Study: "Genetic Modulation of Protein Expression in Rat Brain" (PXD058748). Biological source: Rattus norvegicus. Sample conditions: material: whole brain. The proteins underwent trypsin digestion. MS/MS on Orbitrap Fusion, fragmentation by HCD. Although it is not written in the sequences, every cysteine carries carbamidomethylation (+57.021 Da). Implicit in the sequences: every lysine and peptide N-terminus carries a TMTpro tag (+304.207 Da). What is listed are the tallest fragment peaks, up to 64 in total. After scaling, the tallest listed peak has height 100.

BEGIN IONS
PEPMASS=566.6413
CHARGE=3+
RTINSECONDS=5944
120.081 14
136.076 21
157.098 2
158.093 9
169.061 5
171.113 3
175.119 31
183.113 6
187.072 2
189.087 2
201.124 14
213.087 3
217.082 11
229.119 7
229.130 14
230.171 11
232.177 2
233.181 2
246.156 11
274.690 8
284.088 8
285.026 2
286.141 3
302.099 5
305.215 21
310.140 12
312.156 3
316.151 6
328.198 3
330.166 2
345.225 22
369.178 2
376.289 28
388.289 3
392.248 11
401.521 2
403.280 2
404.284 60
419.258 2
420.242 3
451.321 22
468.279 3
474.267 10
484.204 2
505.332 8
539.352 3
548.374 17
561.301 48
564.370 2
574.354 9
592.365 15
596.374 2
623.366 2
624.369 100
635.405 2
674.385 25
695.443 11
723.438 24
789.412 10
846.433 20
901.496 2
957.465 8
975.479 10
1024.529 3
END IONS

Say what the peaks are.
175.119 y1 +R, 246.156 y2 +A, 345.225 y3 +V, 474.267 y4 +E, 561.301 y5 +S, 674.385 y6 +L, 789.412 y7 +D, 846.433 y8 +G, 975.479 y9 +E, 404.284 b1 +V, 624.369 b3 +YG, 723.438 b4 +V, 1024.529 b7 +EGD, 158.093 y1-NH3, 229.130 y2-NH3, 328.198 y3-NH3, 957.465 y9-H2O, 376.289 a1, 539.352 a2, 596.374 a3, 695.443 a4, 157.098 internal-GV, 169.061 internal-EG-H2O, 171.113 internal-VA, 183.113 internal-LS-H2O, 187.072 internal-EG, 189.087 internal-SE-CO, 201.124 internal-LS, 217.082 internal-SE, 229.119 internal-VE, 284.088 internal-EGD-H2O, 286.141 internal-GVE, 302.099 internal-EGD, 312.156 internal-LSE-H2O, 316.151 internal-DLS, 330.166 internal-LSE, 136.076 Imm-Y, 305.215 whole tag

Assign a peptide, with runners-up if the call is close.
VYGVEGDLSEVAR, 99%

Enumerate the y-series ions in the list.
y1, y2, y3, y4, y5, y6, y7, y8 and y9.

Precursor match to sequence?
The mass error is +3.8 ppm, as the calculated m/z is 566.6392.

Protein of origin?
Diphosphomevalonate decarboxylase (Mvd, Q62967), residues 142 to 154.